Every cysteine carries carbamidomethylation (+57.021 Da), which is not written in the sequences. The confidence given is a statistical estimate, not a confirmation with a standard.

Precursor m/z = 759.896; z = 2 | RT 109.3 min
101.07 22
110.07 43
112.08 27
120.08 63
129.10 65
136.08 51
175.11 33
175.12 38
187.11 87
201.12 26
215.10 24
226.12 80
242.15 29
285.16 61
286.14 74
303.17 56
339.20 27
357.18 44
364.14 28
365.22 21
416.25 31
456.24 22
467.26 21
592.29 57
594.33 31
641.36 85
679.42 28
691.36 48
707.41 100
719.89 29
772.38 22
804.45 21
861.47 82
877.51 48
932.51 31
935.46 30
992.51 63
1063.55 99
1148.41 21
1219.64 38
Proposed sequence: ADIGVAMGIVGSDVSK (99%)
Mods: none | Calculated monoisotopic mass: 1517.7759 Da | Share of listed intensity explained: 34% | Protein match: Sodium/potassium-transporting ATPase subunit alpha-1 (Atp1a1, Q8VDN2) | Residues: 728-743 | Taxon: Mus musculus | Residues whose order the peaks leave open: A1-I3, G11-K16
Assignments:
  129.10 y1-H2O
  286.14 int. DIG
  357.18 b4
  456.24 b5
  592.29 y6
  691.36 y7
  804.45 y8
  861.47 y9
  992.51 y10
  1063.55 y11
  1219.64 y13

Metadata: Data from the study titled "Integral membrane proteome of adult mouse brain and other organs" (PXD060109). The specimen is from Mus musculus. Conditions of this sample: genotype: wild type; material: kidney; extract: integral membrane fraction (carbonate-extracted); time: adult. The proteins had been digested by trypsin.